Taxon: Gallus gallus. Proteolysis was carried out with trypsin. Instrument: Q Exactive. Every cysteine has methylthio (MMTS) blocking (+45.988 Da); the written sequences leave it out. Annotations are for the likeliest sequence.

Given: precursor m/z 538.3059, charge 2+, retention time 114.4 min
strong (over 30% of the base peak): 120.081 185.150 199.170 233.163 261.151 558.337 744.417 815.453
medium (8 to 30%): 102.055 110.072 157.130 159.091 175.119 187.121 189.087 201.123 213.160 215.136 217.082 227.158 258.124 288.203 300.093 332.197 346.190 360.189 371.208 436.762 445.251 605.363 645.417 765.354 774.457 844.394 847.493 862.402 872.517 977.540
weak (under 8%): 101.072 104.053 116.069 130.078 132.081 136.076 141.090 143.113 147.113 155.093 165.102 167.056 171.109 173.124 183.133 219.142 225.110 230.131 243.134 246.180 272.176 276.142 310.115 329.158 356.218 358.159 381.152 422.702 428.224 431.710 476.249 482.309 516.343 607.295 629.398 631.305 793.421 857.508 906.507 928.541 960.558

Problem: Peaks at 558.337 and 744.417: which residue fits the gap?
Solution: A residue mass of 186.079, that of tryptophan (W), matches the observed gap of 186.080.

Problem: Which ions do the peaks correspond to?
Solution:
* 120.081 = immonium F
* 815.453 = y7
* 233.163 = a2
* 744.417 = y6
* 558.337 = y5
* 175.119 = y1
* 445.251 = y4
* 159.091 = immonium W
* 258.124 = int AW
* 332.197 = b3
* 371.208 = int IAW
* 213.160 = int LV
* 329.158 = y3-NH3
* 928.541 = y8
* 230.131 = int AW-CO
* 428.224 = y4-NH3

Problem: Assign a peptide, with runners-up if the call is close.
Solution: FIAWLVNGR
Confidence: 0.99

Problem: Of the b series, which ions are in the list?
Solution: b3.